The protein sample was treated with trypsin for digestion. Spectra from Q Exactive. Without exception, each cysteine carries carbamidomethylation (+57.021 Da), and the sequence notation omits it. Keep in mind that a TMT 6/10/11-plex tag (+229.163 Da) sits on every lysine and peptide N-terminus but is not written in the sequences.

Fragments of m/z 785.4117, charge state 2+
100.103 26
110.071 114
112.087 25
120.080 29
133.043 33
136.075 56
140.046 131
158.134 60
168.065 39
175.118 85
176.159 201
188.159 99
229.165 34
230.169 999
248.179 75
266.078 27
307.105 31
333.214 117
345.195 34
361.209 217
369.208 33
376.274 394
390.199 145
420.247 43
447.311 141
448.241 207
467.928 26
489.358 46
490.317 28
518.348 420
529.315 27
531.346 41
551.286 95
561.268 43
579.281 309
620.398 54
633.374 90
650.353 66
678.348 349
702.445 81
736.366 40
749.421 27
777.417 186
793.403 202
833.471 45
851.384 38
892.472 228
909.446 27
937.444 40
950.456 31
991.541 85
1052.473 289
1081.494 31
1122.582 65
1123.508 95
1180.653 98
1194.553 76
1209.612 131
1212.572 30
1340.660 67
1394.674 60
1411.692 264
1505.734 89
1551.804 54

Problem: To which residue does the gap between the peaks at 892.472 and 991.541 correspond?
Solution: The residue matching the gap of 99.069 is valine (V), residue mass 99.068.

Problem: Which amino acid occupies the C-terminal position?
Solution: Lysine [K].

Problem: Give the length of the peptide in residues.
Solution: The peptide is 10 residues long.

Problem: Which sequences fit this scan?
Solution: MSMVVCDAAK
Probability: 0.99
Other contenders: nothing close

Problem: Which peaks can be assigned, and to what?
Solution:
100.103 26 n/a
110.071 114 n/a
112.087 25 n/a
120.080 29 n/a
133.043 33 imm. C(cam)
136.075 56 n/a
140.046 131 n/a
158.134 60 n/a
168.065 39 n/a
175.118 85 n/a
176.159 201 n/a
188.159 99 n/a
229.165 34 n/a
230.169 999 whole tag
248.179 75 n/a
266.078 27 n/a
307.105 31 n/a
333.214 117 a1
345.195 34 n/a
361.209 217 b1
369.208 33 n/a
376.274 394 y1
390.199 145 n/a
420.247 43 a2
447.311 141 y2
448.241 207 b2
467.928 26 n/a
489.358 46 n/a
490.317 28 n/a
518.348 420 y3
529.315 27 n/a
531.346 41 n/a
551.286 95 a3
561.268 43 b3-H2O
579.281 309 b3
620.398 54 n/a
633.374 90 y4
650.353 66 a4
678.348 349 b4
702.445 81 n/a
736.366 40 n/a
749.421 27 a5
777.417 186 b5
793.403 202 y5
833.471 45 n/a
851.384 38 n/a
892.472 228 y6
909.446 27 a6
937.444 40 b6
950.456 31 n/a
991.541 85 y7
1052.473 289 b7
1081.494 31 n/a
1122.582 65 y8
1123.508 95 b8
1180.653 98 n/a
1194.553 76 b9
1209.612 131 y9
1212.572 30 n/a
1340.660 67 n/a
1394.674 60 n/a
1411.692 264 n/a
1505.734 89 n/a
1551.804 54 n/a